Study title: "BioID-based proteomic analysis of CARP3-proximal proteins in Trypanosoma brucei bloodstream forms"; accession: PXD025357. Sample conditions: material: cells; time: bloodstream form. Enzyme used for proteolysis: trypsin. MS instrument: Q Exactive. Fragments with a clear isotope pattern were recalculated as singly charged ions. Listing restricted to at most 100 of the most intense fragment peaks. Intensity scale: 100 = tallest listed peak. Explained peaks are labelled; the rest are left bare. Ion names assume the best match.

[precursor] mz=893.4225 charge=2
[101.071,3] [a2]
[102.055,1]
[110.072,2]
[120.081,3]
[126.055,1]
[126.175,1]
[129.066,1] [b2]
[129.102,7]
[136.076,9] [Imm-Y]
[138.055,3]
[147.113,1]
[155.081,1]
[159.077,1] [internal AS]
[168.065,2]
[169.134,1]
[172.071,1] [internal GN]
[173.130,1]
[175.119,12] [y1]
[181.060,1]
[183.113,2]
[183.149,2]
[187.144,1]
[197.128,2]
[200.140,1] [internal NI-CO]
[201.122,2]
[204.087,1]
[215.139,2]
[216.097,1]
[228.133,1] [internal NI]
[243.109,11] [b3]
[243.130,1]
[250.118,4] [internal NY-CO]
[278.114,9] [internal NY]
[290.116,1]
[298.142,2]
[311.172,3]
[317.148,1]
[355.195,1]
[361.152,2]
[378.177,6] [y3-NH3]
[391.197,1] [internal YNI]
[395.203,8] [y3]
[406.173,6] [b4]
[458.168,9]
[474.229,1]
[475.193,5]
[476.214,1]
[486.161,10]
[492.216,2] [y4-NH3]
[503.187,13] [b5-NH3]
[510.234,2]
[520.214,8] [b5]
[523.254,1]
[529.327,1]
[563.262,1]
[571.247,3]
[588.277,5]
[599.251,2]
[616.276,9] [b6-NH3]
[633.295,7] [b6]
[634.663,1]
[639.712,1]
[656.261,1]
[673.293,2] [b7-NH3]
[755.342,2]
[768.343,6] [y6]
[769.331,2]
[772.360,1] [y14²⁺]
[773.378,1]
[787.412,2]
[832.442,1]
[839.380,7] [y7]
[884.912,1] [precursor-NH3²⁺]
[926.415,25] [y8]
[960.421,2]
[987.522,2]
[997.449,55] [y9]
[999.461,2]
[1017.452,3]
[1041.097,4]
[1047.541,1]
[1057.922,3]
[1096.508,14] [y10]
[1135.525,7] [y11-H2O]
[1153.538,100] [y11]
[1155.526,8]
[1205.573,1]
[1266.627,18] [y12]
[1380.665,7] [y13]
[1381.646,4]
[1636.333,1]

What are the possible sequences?
AGNYNIGVASAC[+57.0215]VNGYR
Confidence: 99%

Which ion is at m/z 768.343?
The peak at m/z 768.343 is assigned to y6, which represents the last 6 residues (CVNGYR), charge 1+.

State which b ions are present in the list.
b2, b3, b4, b5 and b6.

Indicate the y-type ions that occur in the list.
y1, y3, y6, y7, y8, y9, y10, y11, y12, y13 and y14.